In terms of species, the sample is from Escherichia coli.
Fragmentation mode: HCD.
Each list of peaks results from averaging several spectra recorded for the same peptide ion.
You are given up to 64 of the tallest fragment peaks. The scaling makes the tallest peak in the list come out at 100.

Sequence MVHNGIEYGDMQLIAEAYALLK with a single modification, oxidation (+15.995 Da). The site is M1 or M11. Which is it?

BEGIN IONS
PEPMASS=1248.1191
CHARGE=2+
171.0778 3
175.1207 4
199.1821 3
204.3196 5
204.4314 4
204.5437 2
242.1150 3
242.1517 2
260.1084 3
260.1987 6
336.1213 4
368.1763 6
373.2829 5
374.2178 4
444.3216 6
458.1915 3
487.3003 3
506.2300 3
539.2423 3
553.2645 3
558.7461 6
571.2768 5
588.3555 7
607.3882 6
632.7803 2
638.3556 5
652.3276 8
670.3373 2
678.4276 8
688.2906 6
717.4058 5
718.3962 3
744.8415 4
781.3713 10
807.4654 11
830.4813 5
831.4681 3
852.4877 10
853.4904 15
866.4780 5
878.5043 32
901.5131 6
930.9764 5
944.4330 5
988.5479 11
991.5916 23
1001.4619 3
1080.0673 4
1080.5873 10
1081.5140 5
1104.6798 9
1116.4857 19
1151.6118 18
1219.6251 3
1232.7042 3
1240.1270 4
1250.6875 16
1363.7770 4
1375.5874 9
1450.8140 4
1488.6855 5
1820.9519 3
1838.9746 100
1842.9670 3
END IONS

M11 fits b6 at 652.3276, b7 at 781.3713 and b10 at 1116.4857; the alternative, M1, fails to. The site is M11: MVHNGIEYGDM[+15.9949]QLIAEAYALLK.

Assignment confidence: very strong, 99%
Peak annotations: 260.1987 -> y2, 336.1213 -> internal YGD, 368.1763 -> b3, 373.2829 -> y3, 444.3216 -> y4, 539.2423 -> b5, 607.3882 -> y5, 652.3276 -> b6, 678.4276 -> y6, 781.3713 -> b7, 807.4654 -> y7, 878.5043 -> y8, 944.4330 -> b8, 991.5916 -> y9, 1001.4619 -> b9, 1104.6798 -> y10, 1116.4857 -> b10